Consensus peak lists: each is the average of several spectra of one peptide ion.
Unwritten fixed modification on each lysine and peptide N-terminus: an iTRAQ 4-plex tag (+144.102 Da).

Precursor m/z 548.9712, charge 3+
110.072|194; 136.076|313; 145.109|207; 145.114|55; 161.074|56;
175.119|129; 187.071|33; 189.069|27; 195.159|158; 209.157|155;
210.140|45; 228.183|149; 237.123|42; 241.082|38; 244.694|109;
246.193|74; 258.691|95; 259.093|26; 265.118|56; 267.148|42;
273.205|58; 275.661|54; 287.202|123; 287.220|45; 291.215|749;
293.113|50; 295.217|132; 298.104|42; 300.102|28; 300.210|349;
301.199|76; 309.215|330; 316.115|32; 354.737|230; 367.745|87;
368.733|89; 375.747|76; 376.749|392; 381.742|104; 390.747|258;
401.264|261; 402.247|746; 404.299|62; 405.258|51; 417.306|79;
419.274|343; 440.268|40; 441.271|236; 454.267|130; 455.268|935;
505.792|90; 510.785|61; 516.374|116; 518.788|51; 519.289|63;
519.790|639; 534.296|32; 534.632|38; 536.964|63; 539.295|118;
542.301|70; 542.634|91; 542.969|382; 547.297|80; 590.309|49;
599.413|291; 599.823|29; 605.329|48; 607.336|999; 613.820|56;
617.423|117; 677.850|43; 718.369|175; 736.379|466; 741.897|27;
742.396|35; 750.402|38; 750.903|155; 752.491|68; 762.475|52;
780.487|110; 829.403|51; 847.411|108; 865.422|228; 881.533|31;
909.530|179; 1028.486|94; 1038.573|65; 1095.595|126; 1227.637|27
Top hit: KVTYEEGMQK
Assignment confidence: 99%
Monoisotopic mass: 1643.8918 Da; Order not fixed by the main ion series: none
Assignments:
y4: 607.336
b5²⁺: 455.268
y1: 291.215
y2-NH3: 402.247
b6²⁺: 519.790
y5: 736.379
precursor-H2O³⁺: 542.969
b3-H2O²⁺: 300.210
y2: 419.274
b3²⁺: 309.215
Y immonium: 136.076
b3-H2O: 599.413
y2-H2O: 401.264
b4²⁺: 390.747
y6: 865.422
cleaved tag: 145.109
b5: 909.530
y5-H2O: 718.369
b1²⁺: 209.157
b7: 1095.595
b7-H2O²⁺: 539.295
b3: 617.423
b2: 516.374
b4: 780.487
y6-H2O: 847.411
b4-H2O²⁺: 381.742
b2²⁺: 258.691
y7: 1028.486
b1: 417.306
a4: 752.491
b6: 1038.573
b6-H2O²⁺: 510.785
y1-H2O: 273.205
b8²⁺: 613.820
internal GM-CO: 161.074
internal TY: 265.118
y3²⁺: 275.661
b4-H2O: 762.475
internal YE: 293.113
y4-NH3: 590.309
y2²⁺: 210.140
b9²⁺: 677.850
y3-NH3²⁺: 267.148
internal TY-CO: 237.123
internal EEG-H2O: 298.104
internal EE-H2O: 241.082
internal EG: 187.071
internal EEG: 316.115
a5: 881.533
internal GM: 189.069
internal EE: 259.093

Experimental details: Sample species: Plasmodium falciparum. Fragmented by HCD.